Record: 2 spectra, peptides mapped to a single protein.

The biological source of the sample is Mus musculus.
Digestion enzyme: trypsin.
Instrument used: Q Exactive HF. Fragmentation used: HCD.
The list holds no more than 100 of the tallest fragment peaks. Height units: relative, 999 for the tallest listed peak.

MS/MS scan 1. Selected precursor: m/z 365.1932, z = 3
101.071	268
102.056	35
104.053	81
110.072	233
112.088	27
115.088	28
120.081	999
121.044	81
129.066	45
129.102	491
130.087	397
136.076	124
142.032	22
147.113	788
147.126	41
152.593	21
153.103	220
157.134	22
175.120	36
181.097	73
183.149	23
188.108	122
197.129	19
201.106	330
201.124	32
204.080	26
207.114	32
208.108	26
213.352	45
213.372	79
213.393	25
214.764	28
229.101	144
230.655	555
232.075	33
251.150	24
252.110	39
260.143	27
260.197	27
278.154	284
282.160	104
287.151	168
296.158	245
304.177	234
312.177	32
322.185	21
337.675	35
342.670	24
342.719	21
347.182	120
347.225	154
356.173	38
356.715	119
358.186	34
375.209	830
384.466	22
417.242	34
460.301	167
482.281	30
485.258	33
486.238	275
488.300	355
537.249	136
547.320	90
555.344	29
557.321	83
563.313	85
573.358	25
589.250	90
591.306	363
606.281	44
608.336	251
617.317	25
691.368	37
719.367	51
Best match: FRALCQPMK, almost certain
Assignments:
- imm. F, 120.081
- b3, 375.209
- y1, 147.113
- y1-H2O, 129.102
- y1-NH3, 130.087
- b5, 591.306
- b4, 488.300
- PM-CO internal, 201.106
- y2, 278.154
- y4-NH3, 486.238
- imm. Q, 101.071
- b5 2+, 296.158
- b2, 304.177
- b2-NH3, 287.151
- a4, 460.301
- a3, 347.225
- PM internal, 229.101
- b3 2+, 188.108
- y5-NH3, 589.250
- a5, 563.313
- imm. M, 104.053
- b6, 719.367
- y5, 606.281
- a6, 691.368
- b3-NH3, 358.186
- CQ internal, 232.075
- y4-H2O, 485.258
- imm. R-NH3, 112.088
- y2-H2O, 260.143
- CQ-CO internal, 204.080
- b2 2+, 152.593

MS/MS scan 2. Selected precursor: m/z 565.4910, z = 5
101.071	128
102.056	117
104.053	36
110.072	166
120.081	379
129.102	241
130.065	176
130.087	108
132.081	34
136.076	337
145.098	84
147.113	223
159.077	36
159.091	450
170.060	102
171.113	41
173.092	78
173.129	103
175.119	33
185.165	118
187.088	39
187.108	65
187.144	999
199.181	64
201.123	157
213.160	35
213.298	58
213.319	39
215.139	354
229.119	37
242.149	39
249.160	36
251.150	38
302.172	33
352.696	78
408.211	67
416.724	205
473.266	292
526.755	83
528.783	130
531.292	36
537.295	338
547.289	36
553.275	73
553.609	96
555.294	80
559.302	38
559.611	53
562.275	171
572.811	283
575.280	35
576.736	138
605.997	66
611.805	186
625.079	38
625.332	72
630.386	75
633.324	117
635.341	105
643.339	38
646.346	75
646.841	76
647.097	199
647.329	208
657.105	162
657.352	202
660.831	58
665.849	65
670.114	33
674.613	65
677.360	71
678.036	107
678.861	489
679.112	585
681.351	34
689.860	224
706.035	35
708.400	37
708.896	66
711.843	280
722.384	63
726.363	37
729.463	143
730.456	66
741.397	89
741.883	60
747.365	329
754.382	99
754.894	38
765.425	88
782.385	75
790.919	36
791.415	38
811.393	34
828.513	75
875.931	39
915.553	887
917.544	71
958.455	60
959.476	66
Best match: AEEIGRHMQAVAEAWAQLQGSSAARR, almost certain
Assignments:
- imm. W, 159.091
- y10 2+, 537.295
- b14 2+, 747.365
- y9 2+, 473.266
- y11 2+, 572.811
- b13 2+, 711.843
- b12 2+, 647.329
- y8 2+, 416.724
- y12-NH3 2+, 657.352
- b11 2+, 611.805
- b10 2+, 562.275
- imm. H, 110.072
- y10-NH3 2+, 528.783
- imm. Q, 101.071
- imm. E, 102.056
- b9 2+, 526.755
- y7 2+, 352.696
- a2, 173.092
- b10-H2O 2+, 553.275
- b11 3+, 408.211
- y12 2+, 665.849
- AVA internal, 242.149
- b16 2+, 875.931
- b20 3+, 726.363
- imm. M, 104.053
- y1, 175.119

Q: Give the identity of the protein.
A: Spectrin beta chain (Sptbn2, Q68FG2).